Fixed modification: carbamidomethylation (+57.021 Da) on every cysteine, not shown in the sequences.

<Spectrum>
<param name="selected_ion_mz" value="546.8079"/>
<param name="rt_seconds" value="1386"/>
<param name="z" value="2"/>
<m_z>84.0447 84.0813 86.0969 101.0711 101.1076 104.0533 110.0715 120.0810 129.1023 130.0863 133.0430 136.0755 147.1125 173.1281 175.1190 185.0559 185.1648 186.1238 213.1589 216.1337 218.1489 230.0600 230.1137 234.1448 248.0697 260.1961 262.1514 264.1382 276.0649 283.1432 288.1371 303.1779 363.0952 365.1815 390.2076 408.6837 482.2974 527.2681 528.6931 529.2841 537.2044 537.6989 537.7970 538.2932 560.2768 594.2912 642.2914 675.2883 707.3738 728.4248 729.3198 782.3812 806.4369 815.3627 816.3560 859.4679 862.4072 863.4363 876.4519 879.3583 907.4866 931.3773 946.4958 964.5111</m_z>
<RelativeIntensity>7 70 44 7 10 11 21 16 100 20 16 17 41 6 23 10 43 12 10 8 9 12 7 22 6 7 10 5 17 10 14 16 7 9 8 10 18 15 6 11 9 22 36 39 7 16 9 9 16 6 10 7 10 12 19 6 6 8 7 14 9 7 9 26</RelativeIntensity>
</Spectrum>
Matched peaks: 147.11: y1+, 234.14: y2+, 365.18: y3+, 594.29: y5+, 707.37: y6+, 806.44: y7+, 907.49: y8+, 964.51: y9+, 186.12: b2+, 728.42: b7+, 859.47: b8+, 946.50: b9+, 129.10: y1-H2O+, 130.09: y1-NH3+, 216.13: y2-H2O+, 482.30: b5-NH3+, 101.11: a1+, 537.80: parent-H2O++, 538.29: parent-NH3++, 84.04: Imm-Q-NH3, 84.08: Imm-K-NH3, 86.10: Imm-L/I, 101.07: Imm-Q, 104.05: Imm-M
Assignment: KGTVLTQMSK (0.99)
Chemical formula: C46H85N13O15S; Calculated monoisotopic mass: 1091.6009 Da; Precursor error: +0.3 ppm; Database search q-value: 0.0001; Precursor neutral mass: 1091.601 Da; Order not fixed by the main ion series: T6-Q7

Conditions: Proteins were proteolysed with trypsin.